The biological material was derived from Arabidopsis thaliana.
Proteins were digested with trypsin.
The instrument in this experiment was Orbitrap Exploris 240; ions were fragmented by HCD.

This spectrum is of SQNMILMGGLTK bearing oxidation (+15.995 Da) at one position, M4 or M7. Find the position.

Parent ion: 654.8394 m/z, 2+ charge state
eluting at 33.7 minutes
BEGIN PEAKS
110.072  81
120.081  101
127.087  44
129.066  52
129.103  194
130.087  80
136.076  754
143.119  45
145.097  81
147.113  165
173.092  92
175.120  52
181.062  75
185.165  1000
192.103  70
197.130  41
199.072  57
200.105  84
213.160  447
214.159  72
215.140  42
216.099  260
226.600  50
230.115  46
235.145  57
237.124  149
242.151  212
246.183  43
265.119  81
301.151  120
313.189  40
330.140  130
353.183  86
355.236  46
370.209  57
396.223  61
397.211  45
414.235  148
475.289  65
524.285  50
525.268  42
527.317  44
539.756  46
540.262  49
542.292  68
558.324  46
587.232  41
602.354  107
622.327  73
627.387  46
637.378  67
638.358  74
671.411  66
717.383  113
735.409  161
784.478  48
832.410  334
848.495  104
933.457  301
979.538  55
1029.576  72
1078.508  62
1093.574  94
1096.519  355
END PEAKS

The signal assigned to y(6) at 622.327, y(7) at 735.409 and y(8) at 848.495 is compatible with M7 and not with M4. The answer is M7, corresponding to SQNMILM(ox)GGLTK.

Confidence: secure, 99%
Interpreted peaks: [(147.113, "y(1)"), (475.289, "y(5)"), (622.327, "y(6)"), (735.409, "y(7)"), (848.495, "y(8)"), (979.538, "y(9)"), (1093.574, "y(10)"), (216.099, "b(2)"), (330.140, "b(3)"), (129.103, "y(1)-H2O"), (130.087, "y(1)-NH3"), (558.324, "y(6)-CH4SO"), (671.411, "y(7)-CH4SO"), (1029.576, "y(10)-CH4SO"), (199.072, "b(2)-NH3")]